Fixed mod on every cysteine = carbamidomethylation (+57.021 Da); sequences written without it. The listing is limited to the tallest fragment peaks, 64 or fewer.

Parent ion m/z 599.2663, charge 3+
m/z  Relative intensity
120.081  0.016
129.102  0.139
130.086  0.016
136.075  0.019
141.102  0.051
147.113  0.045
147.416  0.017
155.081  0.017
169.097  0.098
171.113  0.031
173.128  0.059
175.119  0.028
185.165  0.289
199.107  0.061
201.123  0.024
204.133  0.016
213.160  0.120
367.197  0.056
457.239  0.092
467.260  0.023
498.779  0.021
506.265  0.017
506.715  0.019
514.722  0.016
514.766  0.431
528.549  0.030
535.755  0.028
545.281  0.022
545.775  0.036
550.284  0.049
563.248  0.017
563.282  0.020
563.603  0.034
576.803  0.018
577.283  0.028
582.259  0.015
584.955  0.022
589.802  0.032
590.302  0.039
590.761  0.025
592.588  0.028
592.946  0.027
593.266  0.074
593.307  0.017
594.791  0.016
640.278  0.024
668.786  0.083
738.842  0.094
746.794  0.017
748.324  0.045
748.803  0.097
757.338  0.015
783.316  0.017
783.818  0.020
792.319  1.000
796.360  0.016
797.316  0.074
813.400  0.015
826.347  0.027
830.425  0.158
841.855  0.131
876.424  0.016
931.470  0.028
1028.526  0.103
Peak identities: 175.12: y1 +R, 748.32: y7, 876.42: y8 +K, 640.28: y11^2+ +CGW, 668.79: y12^2+ +G, 748.80: y13^2+ +C, 792.32: y14^2+ +S, 528.55: y14^3+, 841.86: y15^2+ +V, 213.16: b2 +LV, 783.32: y14-H2O^2+, 185.17: a2, 593.27: parent-H2O^3+, 783.82: y14-H2O^2+ iso1
Proposed sequence: LVSCGCGWKGSGEQDR
Confidence in the match: very high, 99%
Modified residues: only the fixed ones
Monoisotopic mass: 1794.7778 Da
Matched intensity: 46%
Stretches of unproven order: C6-W8, G10-D15

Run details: Recorded for this sample: run type: standard. The fragments were produced by HCD. The peptides are synthetic standards.